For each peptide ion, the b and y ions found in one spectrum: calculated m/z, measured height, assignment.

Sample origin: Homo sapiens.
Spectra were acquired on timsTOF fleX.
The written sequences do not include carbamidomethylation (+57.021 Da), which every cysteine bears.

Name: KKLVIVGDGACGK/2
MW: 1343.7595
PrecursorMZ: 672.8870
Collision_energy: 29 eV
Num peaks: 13
469.35 25 b4
492.22 51 y5
582.43 87 b5
607.25 66 y6
664.27 100 y7
681.50 62 b6
763.34 62 y8
853.55 75 b8
876.42 45 y9
975.49 39 y10
1088.58 38 y11
1141.64 67 b11
1216.67 71 y12

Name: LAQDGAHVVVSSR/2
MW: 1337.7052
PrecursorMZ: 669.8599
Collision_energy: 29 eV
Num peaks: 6
428.21 66 b4
547.32 50 y5
646.39 100 y6
792.40 65 b8
854.48 25 y8
911.51 64 y9

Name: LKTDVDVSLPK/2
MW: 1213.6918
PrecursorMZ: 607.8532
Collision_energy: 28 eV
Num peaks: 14
242.19 21 b2
244.17 49 y2
444.28 32 y4
543.35 65 y5
557.33 63 b5
658.38 10 y6
672.36 68 b6
757.45 49 y7
771.42 36 b7
858.46 15 b8
872.47 44 y8
971.54 31 b9
973.52 100 y9
1101.61 48 y10

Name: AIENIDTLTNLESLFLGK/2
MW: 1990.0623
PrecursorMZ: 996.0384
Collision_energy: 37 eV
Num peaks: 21
314.17 100 b3
317.22 82 y3
428.21 89 b4
464.29 29 y4
541.30 61 b5
656.32 73 b6
664.40 31 y6
757.37 52 b7
793.45 86 y7
870.46 48 b8
906.53 27 y8
971.50 22 b9
1020.57 10 y9
1121.62 57 y10
1198.63 56 b11
1234.70 22 y11
1327.67 11 b12
1335.75 11 y12
1414.71 64 b13
1450.78 29 y13
1674.86 22 b15

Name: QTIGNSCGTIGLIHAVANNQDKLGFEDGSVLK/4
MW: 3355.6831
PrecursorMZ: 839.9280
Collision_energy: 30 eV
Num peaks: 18
230.11 8 b2
343.20 56 b3
400.22 36 b4
503.32 52 y5
601.29 37 b6
726.87 100 b14 2+
747.39 53 y7
761.32 48 b7
762.39 56 b15 2+
811.92 68 b16 2+
917.47 84 y17 2+
919.39 48 b9
951.48 21 y9
952.99 54 y18 2+
1021.52 53 y19 2+
1202.58 24 b12
1219.66 47 y23 2+
1435.74 9 y13

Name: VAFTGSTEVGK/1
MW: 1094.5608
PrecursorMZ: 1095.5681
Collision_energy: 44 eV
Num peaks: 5
533.29 68 y5
778.39 81 y8
793.37 59 b8
892.44 100 b9
925.46 23 y9

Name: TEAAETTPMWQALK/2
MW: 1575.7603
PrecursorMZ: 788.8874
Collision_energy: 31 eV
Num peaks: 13
373.17 92 b4
459.29 26 y4
502.21 46 b5
603.26 63 b6
645.37 25 y5
704.31 54 b7
873.47 100 y7
974.51 55 y8
1075.56 28 y9
1118.48 43 b10
1204.60 31 y10
1275.64 35 y11
1346.68 26 y12

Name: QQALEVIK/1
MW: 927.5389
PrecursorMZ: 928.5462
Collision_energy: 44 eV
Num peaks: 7
359.27 100 y3
488.31 46 y4
570.29 77 b5
601.39 37 y5
669.36 60 b6
672.43 41 y6
782.44 87 b7

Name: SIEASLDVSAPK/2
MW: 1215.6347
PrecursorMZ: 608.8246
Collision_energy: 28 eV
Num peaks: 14
330.17 92 b3
401.20 84 b4
402.23 76 y4
488.24 18 b5
501.30 42 y5
601.32 59 b6
616.33 89 y6
716.35 54 b7
729.41 90 y7
815.41 14 b8
816.45 45 y8
887.48 35 y9
902.45 34 b9
1016.53 100 y10

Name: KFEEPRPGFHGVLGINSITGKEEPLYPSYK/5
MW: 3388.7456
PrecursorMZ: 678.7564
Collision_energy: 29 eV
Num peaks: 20
434.23 37 y7 2+
471.25 59 b8 2+
494.26 23 y4
534.26 16 b4
657.32 54 y5
691.35 68 b12 2+
706.36 48 y12 2+
747.90 45 b13 2+
762.90 20 y13 2+
770.41 25 y6
776.41 37 b14 2+
806.42 39 y14 2+
832.95 43 b15 2+
863.44 33 y15 2+
867.46 55 y7
948.49 100 y17 2+
1005.03 40 y18 2+
1040.55 40 b19 2+
1125.55 37 y9
1253.64 24 y10

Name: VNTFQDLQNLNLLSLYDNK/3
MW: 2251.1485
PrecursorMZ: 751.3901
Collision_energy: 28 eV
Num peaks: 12
261.16 100 y2
539.25 86 y4
652.33 77 y5
705.32 57 b6
739.36 68 y6
852.45 49 y7
895.97 88 y15 2+
946.46 45 b8
965.53 45 y8
1079.57 38 y9
1173.59 97 b10
1306.70 16 y11

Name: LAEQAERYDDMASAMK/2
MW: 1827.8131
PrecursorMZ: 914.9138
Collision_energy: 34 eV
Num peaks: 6
349.19 49 y3
442.23 100 b4
507.26 52 y5
1191.53 40 b10
1322.57 54 b11
1480.64 30 b13

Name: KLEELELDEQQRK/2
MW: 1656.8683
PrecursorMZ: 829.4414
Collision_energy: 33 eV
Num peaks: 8
559.33 53 y4
688.37 43 y5
803.40 56 y6
855.48 29 b7
916.48 100 y7
970.51 28 b8
1099.55 40 b9
1158.61 9 y9

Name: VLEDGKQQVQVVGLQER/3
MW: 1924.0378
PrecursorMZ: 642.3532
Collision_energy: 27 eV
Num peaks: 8
342.20 21 b3
578.33 66 y10 2+
642.35 100 b6
642.36 52 y11 2+
701.39 31 y6
792.43 71 y14 2+
856.95 46 y15 2+
913.49 50 y16 2+